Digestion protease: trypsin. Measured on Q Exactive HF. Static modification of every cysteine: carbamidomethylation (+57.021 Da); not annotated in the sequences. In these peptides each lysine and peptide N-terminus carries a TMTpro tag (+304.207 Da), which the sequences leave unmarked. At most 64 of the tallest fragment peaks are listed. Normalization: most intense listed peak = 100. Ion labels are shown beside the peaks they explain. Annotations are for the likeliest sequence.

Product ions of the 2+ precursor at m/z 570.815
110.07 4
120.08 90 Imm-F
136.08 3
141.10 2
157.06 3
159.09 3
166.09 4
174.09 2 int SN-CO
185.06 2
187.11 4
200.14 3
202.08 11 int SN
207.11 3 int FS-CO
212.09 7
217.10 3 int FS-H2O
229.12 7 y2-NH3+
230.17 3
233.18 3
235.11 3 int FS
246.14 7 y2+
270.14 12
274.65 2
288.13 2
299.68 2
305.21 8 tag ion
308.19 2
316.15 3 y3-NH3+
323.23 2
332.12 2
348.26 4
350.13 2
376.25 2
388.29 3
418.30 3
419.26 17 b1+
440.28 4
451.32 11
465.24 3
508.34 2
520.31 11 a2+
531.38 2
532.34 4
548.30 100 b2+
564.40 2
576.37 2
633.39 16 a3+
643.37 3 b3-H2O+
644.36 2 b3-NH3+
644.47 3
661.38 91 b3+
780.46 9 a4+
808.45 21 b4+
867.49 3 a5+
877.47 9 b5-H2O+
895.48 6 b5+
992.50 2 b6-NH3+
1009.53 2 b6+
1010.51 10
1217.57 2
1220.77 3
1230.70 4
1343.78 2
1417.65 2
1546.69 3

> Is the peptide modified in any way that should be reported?
Negative.

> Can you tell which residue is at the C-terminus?
The residue is leucine or isoleucine (L/I).

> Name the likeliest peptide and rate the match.
NELFSNL (0.99)